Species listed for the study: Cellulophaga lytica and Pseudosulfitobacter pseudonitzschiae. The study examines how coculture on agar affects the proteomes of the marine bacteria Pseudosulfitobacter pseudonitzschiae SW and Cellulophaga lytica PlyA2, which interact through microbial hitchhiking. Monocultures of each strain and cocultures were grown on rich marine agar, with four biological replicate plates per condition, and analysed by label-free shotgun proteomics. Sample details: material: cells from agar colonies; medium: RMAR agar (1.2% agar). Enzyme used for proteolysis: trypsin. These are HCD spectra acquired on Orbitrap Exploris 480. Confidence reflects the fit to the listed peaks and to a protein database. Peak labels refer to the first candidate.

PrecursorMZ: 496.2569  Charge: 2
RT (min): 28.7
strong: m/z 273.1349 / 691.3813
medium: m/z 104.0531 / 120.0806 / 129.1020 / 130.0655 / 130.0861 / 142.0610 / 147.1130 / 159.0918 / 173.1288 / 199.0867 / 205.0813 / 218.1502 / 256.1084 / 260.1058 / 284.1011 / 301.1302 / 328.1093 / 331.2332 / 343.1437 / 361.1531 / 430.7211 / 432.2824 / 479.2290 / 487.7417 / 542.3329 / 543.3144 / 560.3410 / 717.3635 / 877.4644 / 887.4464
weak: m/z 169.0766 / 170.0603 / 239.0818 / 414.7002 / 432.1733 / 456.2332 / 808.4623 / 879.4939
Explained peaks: 147.11 (y1 +K) | 218.15 (y2 +A) | 331.23 (y3 +I) | 432.28 (y4 +T) | 560.34 (y5 +Q) | 691.38 (y6 +M) | 877.46 (y7 +W) | 301.13 (b2 +NW) | 432.17 (b3 +M) | 129.10 (y1-H2O) | 130.09 (y1-NH3) | 542.33 (y5-H2O) | 543.31 (y5-NH3) | 430.72 (y7-NH3²⁺) | 284.10 (b2-NH3) | 273.13 (a2) | 487.74 (precursor-NH3²⁺) | 260.11 (internal MQ) | 343.14 (internal MQT-H2O) | 361.15 (internal MQT) | 104.05 (imm. M) | 159.09 (imm. W)
Hits:
- NWMQTIAK, 99%
Molecular formula: C44H70N12O12S
Calculated mass: 990.4957 Da
Intensity explained: 72%
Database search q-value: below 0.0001
Precursor neutral mass: 990.499 Da
Stretches of unproven order: none